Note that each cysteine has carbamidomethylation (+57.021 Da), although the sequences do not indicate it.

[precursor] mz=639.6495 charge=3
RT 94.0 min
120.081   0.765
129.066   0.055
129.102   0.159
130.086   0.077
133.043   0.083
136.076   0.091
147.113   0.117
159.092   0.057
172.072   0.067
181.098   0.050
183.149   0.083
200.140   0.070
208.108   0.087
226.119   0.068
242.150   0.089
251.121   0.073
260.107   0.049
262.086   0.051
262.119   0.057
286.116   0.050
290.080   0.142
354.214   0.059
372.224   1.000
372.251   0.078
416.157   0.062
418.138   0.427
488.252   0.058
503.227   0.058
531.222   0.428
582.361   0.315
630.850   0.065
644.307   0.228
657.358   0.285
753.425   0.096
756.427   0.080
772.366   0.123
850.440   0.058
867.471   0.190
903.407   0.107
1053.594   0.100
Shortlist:
1. CEQIIQMFNGNPIPGAK - 99%
Precursor mass error: -0.9 ppm; Share of listed intensity explained: 81%; Bond coverage: 11 of 16; Protein: Protein alan shepard (LOC113498558, A0A7E5W1L4); Protein positions: 309-325; Observed mass: 1915.927 Da; Order not fixed by the main ion series: C1-E2, G10-N11, P12-I13, P14-A16
Fragment annotation: 120.081 (imm. F) | 129.066 (int. GA) | 129.102 (y1-H2O) | 130.086 (y1-NH3) | 133.043 (a1) | 147.113 (y1) | 172.072 (int. NG) | 200.140 (y2-H2O) | 226.119 (int. PGA) | 242.150 (int. QI) | 260.107 (int. QM) | 262.086 (a2) | 262.119 (int. FN) | 286.116 (int. NGN) | 290.080 (b2) | 354.214 (y4-H2O) | 372.224 (y4) | 418.138 (b3) | 503.227 (a4) | 531.222 (b4) | 582.361 (y6) | 644.307 (b5) | 753.425 (y8) | 772.366 (b6) | 850.440 (y9-NH3) | 867.471 (y9) | 903.407 (b7)

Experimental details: Biological source: Trichoplusia ni. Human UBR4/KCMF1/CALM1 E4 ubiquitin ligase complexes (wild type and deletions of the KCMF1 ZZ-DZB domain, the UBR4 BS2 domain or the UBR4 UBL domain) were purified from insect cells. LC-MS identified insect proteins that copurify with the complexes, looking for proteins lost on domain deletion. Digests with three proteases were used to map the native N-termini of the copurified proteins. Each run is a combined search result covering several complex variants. Protein cleavage by trypsin. The measurements used Orbitrap Exploris 480 as the mass spectrometer and HCD for fragmentation.